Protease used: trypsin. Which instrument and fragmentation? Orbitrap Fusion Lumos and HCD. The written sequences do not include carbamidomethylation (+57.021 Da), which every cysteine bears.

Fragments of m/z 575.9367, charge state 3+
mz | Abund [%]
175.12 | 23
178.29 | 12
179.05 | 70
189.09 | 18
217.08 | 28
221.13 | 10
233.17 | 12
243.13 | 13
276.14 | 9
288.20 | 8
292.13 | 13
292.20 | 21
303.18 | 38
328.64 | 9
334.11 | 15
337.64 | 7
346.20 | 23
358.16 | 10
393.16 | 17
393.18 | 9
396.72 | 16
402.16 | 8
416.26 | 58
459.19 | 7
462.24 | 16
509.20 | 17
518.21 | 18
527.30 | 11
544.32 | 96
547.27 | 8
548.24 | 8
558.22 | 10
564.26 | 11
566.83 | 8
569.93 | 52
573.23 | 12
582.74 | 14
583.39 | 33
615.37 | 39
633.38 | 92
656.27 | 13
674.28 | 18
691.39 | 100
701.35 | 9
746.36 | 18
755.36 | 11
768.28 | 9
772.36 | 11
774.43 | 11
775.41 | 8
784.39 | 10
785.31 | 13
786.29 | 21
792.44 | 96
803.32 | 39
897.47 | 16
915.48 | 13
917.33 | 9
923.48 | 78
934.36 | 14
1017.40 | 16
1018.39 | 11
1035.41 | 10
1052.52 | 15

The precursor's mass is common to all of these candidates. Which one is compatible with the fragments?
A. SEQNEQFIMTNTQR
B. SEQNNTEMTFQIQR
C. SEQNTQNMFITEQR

Option B, SEQNNTEMTFQIQR.

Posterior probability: 99%
Peak assignments: y1 (175.12) | a2 (189.09) | b2 (217.08) | internal-FQ (276.14) | y2 (303.18) | y5^2 (346.20) | y6^2 (396.72) | y3 (416.26) | b4 (459.19) | y7^2 (462.24) | y4-NH3 (527.30) | y4 (544.32) | p-H2O^3 (569.93) | b5 (573.23) | b6-H2O (656.27) | b6 (674.28) | y5 (691.39) | y12-H2O^2 (746.36) | y12^2 (755.36) | y6-H2O (774.43) | y6-NH3 (775.41) | b7-H2O (785.31) | b7-NH3 (786.29) | y6 (792.44) | b7 (803.32) | b8-NH3 (917.33) | y7 (923.48) | b8 (934.36) | b9-H2O (1017.40) | b9-NH3 (1018.39) | b9 (1035.41) | y8 (1052.52)